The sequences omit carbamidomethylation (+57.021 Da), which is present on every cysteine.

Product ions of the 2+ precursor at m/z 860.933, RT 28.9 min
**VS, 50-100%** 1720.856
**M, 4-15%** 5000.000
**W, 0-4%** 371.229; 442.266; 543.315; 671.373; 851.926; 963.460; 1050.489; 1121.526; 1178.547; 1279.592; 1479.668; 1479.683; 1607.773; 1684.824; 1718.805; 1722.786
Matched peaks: b3 371.229 | b4 442.266 | b5 543.315 | b7 671.373 | precursor-H2O++ 851.926 | y8 963.460 | y9 1050.489 | y10 1121.526 | y11 1178.547 | y12 1279.592 | y14 1479.668 | y15 1607.773 | precursor 1720.856
Sequence: IKEATGASSMQEVVDR
Probability: 0.99
Calculated mass: 1719.8461 Da
Explained intensity: 92%
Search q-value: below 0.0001
Observed mass: 1719.851 Da
Order not shown by the fragments: S9-R16

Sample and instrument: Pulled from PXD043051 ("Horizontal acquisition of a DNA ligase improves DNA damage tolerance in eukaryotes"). The sample was prepared from Adineta vaga. Conditions of this sample: material: whole animal soluble protein extract. Protease used: trypsin. Analysis was carried out on timsTOF Pro.